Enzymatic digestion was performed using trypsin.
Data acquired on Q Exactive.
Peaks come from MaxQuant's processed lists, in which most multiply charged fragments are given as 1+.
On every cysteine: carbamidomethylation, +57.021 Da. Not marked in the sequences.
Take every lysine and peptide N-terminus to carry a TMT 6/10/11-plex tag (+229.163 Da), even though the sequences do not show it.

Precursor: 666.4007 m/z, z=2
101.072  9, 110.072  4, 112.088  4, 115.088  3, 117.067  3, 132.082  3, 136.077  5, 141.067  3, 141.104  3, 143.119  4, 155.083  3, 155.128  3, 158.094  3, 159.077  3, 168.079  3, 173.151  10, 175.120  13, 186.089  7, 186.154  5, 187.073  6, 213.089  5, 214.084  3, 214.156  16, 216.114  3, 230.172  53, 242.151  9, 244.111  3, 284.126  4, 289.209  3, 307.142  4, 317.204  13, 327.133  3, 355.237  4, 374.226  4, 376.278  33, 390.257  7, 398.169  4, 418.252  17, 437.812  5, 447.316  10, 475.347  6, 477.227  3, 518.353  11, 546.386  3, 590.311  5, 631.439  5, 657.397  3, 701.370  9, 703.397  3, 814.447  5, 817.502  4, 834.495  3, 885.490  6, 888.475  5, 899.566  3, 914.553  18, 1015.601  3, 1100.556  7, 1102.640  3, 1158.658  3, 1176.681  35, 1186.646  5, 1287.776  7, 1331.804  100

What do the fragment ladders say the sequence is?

The precursor at m/z 666.4007 with charge 2+ has a neutral mass of 1330.787 Da.

y ladder, read from the C-terminal end, beginning with water plus a proton (19.018):
y1 376.278: +357.260 = K(+229.16)
y2 447.316: +71.038 = A
y3 518.353: +71.037 = A
y4 631.439: +113.086 = L/I
y 817.502: +186.063 = a gap (could be W, or A + D, or E + G, in either order)
y 914.553: +97.051 = P
y 1015.601: +101.048 = T
Going from the last y ion to the whole peptide (MH+): 316.19 = S with the terminal +229.16

In the b series, reading runs from the N-terminus and begins at a proton (1.007):
b1 317.204: +316.197 = S with the terminal +229.16
b2 418.252: +101.048 = T
b 701.370: +283.118 = a gap (could be P + W, in either order)
b 814.447: +113.077 = L/I
b 885.490: +71.043 = A
The whole peptide (MH+ - H2O) lies 428.29 above the last b ion, matching a gap (could be A + K(+229.16), in either order)

So far the sequence reads STP[186.063]LAAK, with masses in place of the unread parts. Leu and Ile weigh the same, so both are written L.

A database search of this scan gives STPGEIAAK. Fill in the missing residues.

Gap 186.063 -> GE (186.064)
Whole peptide: calculated 1330.786 Da, measured 1330.787.

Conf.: 99%
Peak identities: cleaved tag at 230.172; int PGE at 284.126; a1 at 289.209; b1 at 317.204; y1 at 376.278; a2 at 390.257; b2 at 418.252; y2 at 447.316; y3 at 518.353; y4 at 631.439; prec-H2O(2+) at 657.397; b5 at 701.370; b6 at 814.447; y6 at 817.502; b7 at 885.490; y7 at 914.553; y8 at 1015.601; prec at 1331.804